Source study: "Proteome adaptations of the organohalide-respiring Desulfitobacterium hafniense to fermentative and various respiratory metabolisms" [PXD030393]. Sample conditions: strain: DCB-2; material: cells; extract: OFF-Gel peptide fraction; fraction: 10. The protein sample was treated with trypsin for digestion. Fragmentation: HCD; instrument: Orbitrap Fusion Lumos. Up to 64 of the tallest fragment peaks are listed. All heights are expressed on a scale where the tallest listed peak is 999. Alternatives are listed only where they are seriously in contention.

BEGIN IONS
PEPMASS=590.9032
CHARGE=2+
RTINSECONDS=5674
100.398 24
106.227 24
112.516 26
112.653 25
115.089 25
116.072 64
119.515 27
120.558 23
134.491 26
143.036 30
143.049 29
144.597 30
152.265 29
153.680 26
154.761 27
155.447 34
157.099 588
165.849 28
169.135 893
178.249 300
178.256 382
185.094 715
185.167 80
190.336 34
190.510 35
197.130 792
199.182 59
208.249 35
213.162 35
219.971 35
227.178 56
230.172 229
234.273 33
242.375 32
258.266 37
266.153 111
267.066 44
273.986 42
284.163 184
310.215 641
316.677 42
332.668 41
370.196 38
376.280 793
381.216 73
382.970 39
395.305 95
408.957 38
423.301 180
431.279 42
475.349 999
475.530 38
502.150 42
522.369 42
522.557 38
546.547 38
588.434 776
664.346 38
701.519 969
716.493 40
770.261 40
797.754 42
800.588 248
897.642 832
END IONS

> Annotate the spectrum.
y1 +K[+229.1629] (376.28), y2 +V (475.35), y3 +L (588.43), y4 +L (701.52), y5 +V (800.59), y6 +P (897.64), b2 +SP (185.09), b3 +V (284.16), b4 +P (381.22), b3-H2O (266.15), a2 (157.10), int(PV-CO) (169.14), int(VL-CO) (185.17), int(PV) (197.13), int(LL-CO) (199.18), int(VL) (213.16), int(LL) (227.18), int(PVL) (310.22), int(PVLL) (423.30), int(PVLLV) (522.37), intact tag (230.17)

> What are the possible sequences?
1. SPVPVLLVK[+229.1629] - 0.99

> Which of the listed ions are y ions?
y1, y2, y3, y4, y5 and y6.